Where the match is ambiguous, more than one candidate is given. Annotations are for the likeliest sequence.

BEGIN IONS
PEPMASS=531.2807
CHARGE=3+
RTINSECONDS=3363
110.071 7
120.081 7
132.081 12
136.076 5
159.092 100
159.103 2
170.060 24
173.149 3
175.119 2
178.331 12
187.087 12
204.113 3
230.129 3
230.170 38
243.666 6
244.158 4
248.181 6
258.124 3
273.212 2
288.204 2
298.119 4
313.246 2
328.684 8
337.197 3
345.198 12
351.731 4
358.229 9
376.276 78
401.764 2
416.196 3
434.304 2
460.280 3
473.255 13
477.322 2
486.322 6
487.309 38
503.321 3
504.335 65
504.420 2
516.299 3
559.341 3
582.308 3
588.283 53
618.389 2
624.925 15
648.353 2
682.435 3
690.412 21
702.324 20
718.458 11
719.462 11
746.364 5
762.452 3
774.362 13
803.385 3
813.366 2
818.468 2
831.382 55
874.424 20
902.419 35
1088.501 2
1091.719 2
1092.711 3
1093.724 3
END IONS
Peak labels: [(159.092, "imm W"), (230.129, "internal AW-CO"), (230.170, "whole tag"), (244.158, "y2-NH3++"), (258.124, "internal AW"), (337.197, "y3-NH3++"), (358.229, "b1+"), (376.276, "y1+"), (473.255, "b2+"), (486.322, "y2-H2O+"), (487.309, "y2-NH3+"), (504.335, "y2+"), (588.283, "b3+"), (690.412, "y3+"), (746.364, "a4+"), (774.362, "b4+"), (803.385, "a5+"), (813.366, "b5-H2O+"), (818.468, "y5+"), (831.382, "b5+"), (874.424, "a6+"), (902.419, "b6+"), (1088.501, "b7+")]
Potential peptides:
  [+229.1629]-QDDWGAWQK[+229.1629]: 99%
Molecular formula: C67[13C]8H108N16[15N]2O20
Cleavages seen: 8 of 8
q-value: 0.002
Organism: Homo sapiens
Specificity: one end was not made by the enzyme
Order not shown by the fragments: none

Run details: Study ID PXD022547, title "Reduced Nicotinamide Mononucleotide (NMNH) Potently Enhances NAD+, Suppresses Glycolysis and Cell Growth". Species: Homo sapiens. Conditions of this sample: material: cultured cells. The proteins underwent trypsin digestion. MS/MS on Orbitrap Fusion Lumos, fragmentation by HCD.